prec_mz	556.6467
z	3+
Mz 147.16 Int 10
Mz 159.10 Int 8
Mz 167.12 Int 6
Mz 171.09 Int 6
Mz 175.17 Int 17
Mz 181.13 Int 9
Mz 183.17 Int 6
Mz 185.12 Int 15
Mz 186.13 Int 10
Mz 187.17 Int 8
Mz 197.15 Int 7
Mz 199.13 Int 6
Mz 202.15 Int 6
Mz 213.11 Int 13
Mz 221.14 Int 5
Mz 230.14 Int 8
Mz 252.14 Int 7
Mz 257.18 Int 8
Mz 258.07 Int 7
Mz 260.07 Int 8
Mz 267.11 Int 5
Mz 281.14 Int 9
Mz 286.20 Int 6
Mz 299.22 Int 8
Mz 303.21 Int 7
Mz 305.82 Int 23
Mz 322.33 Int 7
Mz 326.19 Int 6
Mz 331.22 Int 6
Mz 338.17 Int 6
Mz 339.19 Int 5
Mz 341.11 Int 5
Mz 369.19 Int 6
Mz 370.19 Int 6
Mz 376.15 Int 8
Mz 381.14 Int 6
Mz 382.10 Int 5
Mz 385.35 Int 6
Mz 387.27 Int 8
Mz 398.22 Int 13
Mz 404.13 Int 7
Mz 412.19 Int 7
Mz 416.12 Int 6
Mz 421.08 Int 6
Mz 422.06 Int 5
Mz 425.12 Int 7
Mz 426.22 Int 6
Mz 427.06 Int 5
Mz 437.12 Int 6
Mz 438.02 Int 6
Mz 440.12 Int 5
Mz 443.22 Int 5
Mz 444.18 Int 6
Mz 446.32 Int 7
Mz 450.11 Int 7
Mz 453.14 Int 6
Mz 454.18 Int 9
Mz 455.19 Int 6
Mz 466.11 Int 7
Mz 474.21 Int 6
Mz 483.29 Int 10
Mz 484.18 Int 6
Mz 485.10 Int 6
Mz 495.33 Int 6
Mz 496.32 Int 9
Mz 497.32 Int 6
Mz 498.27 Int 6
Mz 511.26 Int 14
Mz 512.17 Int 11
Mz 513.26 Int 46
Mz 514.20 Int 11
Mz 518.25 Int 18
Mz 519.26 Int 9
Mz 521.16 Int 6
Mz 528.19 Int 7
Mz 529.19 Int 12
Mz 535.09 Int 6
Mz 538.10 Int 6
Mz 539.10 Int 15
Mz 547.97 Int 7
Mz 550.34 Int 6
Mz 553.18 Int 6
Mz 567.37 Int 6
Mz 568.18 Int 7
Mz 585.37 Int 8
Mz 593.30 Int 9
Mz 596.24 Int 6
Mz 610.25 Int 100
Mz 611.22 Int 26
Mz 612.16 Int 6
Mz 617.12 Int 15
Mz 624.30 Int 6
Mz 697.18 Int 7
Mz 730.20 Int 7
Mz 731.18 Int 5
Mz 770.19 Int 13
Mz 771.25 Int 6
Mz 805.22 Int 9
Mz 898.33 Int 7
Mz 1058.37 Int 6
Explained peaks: y1 175.17; b3-18 281.14; b3 299.22; y2 303.21; b6^2 or y5^2 305.82; b4 398.22; y3 416.12; a5 483.29; y4-17 496.32; b5 511.26; y4 513.26; y4 13C 514.20; b6-17 or y5-17 593.30; y5 610.25; y5 13C 611.22; y6 770.19; y6 13C 771.25; b9 898.33
Candidate: GKLVIVSSNC[Carbamidomethyl]PPIQR, probability 99%
PTMs: carbamidomethylation on C10
Formula: C72H126N22O21S
Error: -0.4 ppm
Backbone bonds with an ion: 9 of 14
Neutral mass: 1666.918 Da
Order not fixed by the main ion series: G1-L3, V6-N9

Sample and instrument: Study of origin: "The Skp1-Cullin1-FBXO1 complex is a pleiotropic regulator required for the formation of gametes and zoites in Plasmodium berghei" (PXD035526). Sample source (organism): Plasmodium berghei anka. Sample conditions: strain: ANKA; extract: anti-HA co-immunoprecipitation. Low-resolution MS/MS; allow 0.5 m/z on fragment masses.